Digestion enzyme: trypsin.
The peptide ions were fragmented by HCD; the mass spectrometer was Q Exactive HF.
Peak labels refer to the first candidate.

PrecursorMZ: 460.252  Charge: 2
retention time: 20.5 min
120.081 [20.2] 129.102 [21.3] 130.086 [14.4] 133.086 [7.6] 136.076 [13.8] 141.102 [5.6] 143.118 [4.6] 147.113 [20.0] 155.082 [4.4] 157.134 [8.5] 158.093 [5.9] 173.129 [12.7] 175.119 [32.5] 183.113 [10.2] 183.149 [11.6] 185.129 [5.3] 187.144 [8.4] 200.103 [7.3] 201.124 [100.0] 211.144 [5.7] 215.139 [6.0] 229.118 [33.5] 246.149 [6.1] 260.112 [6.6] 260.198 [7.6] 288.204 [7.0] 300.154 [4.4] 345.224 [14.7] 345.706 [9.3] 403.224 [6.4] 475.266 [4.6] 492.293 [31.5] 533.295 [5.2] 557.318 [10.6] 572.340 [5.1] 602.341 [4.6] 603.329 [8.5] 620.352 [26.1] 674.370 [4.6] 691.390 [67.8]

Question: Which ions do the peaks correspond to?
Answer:
  175.12 y1+ +R
  288.20 y2+ +I
  345.22 y3+ +G
  492.29 y4+ +F
  620.35 y5+ +Q
  691.39 y6+ +A
  229.12 b2+ +DL
  300.15 b3+ +A
  158.09 y1-NH3+
  475.27 y4-NH3+
  603.33 y5-NH3+
  201.12 a2+
  157.13 internal-LA-CO
  185.13 internal-LA
  200.10 internal-AQ
  120.08 immonium F

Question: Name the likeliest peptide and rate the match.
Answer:
1. DLAQFGIR | very strong

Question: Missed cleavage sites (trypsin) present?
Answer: The peptide contains none.

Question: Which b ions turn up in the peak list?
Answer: b2 and b3.

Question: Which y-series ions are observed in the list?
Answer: y1, y2, y3, y4, y5 and y6.

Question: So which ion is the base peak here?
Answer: The ion a2+ gives the peak at m/z 201.124; it corresponds to the first 2 residues (DL), charge 1+, minus CO.